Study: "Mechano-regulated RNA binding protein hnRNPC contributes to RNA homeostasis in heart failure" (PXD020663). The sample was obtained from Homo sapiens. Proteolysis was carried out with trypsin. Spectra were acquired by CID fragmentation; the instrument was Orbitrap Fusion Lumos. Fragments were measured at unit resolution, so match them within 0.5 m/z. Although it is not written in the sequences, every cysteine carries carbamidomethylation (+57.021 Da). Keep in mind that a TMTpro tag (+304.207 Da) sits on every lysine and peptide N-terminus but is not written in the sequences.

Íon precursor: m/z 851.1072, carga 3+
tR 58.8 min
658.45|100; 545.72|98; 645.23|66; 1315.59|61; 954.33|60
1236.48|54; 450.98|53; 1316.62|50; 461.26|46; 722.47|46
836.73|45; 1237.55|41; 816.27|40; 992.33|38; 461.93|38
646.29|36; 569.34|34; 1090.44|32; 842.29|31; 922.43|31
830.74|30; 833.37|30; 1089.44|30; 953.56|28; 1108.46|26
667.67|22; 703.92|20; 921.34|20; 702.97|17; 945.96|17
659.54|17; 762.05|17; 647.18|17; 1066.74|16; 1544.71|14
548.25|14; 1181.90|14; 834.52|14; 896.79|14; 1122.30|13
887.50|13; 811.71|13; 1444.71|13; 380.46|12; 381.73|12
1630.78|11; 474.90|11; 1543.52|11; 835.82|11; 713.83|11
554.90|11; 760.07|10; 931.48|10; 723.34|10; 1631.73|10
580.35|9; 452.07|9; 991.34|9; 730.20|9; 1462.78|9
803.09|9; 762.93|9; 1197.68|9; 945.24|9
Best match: DITQCSVQPEPAPPSASPLPR (confidence 90%)
Molecular formula: C104[13C]7H180N28[15N]2O36S; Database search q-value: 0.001; Protein: Xin actin-binding repeat-containing protein 1 (XIRP1, Q702N8); Protein positions: 1723-1743; Organism: Homo sapiens
Interpreted peaks: 381.73 = b4²⁺, 461.26 = y9²⁺, 545.72 = y11²⁺, 554.90 = b7²⁺, 569.34 = y5, 658.45 = y13²⁺, 722.47 = y14²⁺, 816.27 = b12²⁺, 921.34 = y9, 922.43 = b5, 991.34 = b6-H2O, 992.33 = y10 or b16²⁺, 1066.74 = y20²⁺, 1089.44 = y11, 1090.44 = b7-H2O, 1108.46 = b7, 1236.48 = b8, 1237.55 = b8 13C, 1315.59 = y13, 1316.62 = y13 13C, 1462.78 = b10, 1630.78 = b12, 1631.73 = b12 13C